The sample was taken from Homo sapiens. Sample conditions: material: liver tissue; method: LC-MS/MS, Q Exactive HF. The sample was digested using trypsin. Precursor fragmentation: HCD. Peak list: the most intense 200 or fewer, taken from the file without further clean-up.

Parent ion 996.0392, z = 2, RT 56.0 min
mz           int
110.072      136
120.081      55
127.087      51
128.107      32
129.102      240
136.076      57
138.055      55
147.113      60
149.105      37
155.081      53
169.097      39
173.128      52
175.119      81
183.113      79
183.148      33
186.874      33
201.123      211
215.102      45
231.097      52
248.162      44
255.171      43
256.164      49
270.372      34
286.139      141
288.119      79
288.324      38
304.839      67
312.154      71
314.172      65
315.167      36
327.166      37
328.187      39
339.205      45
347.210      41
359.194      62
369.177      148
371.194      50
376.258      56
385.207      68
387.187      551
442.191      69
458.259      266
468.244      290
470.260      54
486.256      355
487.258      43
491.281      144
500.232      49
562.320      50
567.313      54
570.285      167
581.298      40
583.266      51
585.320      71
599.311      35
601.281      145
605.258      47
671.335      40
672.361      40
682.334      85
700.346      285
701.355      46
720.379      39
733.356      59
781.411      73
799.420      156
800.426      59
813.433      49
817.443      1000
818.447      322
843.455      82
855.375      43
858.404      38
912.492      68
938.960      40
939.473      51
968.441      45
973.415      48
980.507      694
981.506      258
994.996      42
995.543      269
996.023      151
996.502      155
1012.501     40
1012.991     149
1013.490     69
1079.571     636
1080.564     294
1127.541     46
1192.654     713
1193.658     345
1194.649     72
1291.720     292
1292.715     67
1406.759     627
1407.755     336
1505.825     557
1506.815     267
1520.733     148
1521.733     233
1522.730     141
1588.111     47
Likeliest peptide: VTEGVVDVIVYPSAADKTK
Match probability: 0.99
Modifications: none; Elemental formula: C89H147N21O30; Monoisotopic mass: 1990.0623 Da; Source protein: APOBEC1 complementation factor (A1CF, Q9NQ94); Position in protein: 159-177; Neutral mass: 1990.064 Da; Residues the ladder does not order: V1-T2, E3-G4, S13-A14
Peaks accounted for: 129.102 -> y1-H2O+; 136.076 -> immonium Y; 147.113 -> y1+; 173.128 -> a2+; 183.113 -> b2-H2O+; 201.123 -> b2+; 215.102 -> int VD; 231.097 -> int TE; 248.162 -> y2+; 256.164 -> int GVV; 286.139 -> int EGV; 288.119 -> int TEG; 312.154 -> b3-H2O+; 314.172 -> int VVD; 315.167 -> int ADK; 327.166 -> int PSAA; 328.187 -> int DVI; 359.194 -> a4+; 369.177 -> b4-H2O+; 371.194 -> int GVVD; 376.258 -> y3+; 385.207 -> int EGVV; 387.187 -> b4+; 442.191 -> int PSAAD; 458.259 -> a5+; 468.244 -> b5-H2O+; 486.256 -> b5+; 487.258 -> b5+ isotope; 491.281 -> y4+; 562.320 -> y5+; 567.313 -> b6-H2O+; 570.285 -> int PSAADK; 585.320 -> b6+; 682.334 -> b7-H2O+; 700.346 -> b7+; 701.355 -> b7+ isotope; 720.379 -> y7+; 781.411 -> b8-H2O+; 799.420 -> b8+; 800.426 -> b8+ isotope; 817.443 -> y8+; 818.447 -> y8+ isotope; 912.492 -> b9+; 980.507 -> y9+; 981.506 -> y9+ isotope; 1079.571 -> y10+; 1192.654 -> y11+; 1193.658 -> y11+ isotope; 1291.720 -> y12+; 1292.715 -> y12+ isotope; 1406.759 -> y13+; 1407.755 -> y13+ isotope; 1505.825 -> y14+